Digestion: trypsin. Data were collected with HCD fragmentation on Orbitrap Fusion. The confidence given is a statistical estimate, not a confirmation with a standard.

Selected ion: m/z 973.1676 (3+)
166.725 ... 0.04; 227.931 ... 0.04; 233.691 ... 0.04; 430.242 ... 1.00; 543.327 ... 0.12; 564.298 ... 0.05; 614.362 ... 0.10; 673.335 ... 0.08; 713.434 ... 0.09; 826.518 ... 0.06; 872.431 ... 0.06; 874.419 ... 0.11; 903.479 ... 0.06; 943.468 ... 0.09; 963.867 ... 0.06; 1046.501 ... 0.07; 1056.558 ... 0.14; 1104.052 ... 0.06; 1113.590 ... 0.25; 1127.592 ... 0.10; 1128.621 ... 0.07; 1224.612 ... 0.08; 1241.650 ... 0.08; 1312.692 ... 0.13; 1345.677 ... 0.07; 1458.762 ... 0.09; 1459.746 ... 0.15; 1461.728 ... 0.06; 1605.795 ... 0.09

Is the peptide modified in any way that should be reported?
Reportable modification: yes; carbamidomethylation on C3 and dioxidation on W12.

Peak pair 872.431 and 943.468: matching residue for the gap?
The spacing comes out at 71.037. That corresponds to alanine (A), residue mass 71.037.

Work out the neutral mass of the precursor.
2916.481 Da, obtained as 3 × (m/z − 1.00728).

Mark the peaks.
  430.242 y4
  543.327 y5
  614.362 y6
  713.434 y7
  826.518 y8
  1113.590 y11
  1241.650 y12
  1312.692 y13
  1459.746 y14
  872.431 b8
  943.468 b9
  1056.558 b10
  1127.592 b11
  564.298 b11++
  1345.677 b12
  673.335 b12++
  1458.762 b13
  1605.795 b14
  1046.501 b19++
  1224.612 y12-NH3

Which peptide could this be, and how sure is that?
  KSC[+57.0215]TPAQVALAW[+31.9898]LFAQGDDIVAIPGTR: fairly high